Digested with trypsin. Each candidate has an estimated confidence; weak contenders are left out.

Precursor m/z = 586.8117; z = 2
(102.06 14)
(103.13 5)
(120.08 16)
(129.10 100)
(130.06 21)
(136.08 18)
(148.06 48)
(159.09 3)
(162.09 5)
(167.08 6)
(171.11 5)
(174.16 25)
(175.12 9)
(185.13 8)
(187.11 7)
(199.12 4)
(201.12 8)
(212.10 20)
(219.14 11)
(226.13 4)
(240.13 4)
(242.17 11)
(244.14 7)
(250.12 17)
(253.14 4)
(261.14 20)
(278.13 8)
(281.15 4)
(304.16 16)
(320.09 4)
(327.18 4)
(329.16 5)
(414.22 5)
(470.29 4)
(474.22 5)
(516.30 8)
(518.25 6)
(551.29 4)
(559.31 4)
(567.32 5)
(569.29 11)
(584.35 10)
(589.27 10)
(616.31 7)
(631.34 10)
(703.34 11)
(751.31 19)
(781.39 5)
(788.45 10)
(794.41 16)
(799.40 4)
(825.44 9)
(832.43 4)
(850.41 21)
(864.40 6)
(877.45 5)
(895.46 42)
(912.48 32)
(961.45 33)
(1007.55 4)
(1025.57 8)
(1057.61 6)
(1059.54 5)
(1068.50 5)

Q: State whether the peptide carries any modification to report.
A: No modification to report.

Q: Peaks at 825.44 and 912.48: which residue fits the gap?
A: Taking the difference yields 87.04, in agreement with serine (S), residue mass 87.03.

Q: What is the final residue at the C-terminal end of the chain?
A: That is glutamate (E).

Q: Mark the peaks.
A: 148.06 y1 +E, 589.27 y6, 703.34 y7 +N, 1059.54 y10 +KLD, 470.29 b4, 584.35 b5 +N, 825.44 b8 +PSG, 912.48 b9 +S, 1025.57 b10 +L, 474.22 y5-H2O, 567.32 b5-NH3, 895.46 b9-NH3, 1007.55 b10-H2O, 102.06 immonium E

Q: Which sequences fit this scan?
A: IKLDNPSGSLE
Confidence in the match: near certain, 99%
Runners-up: none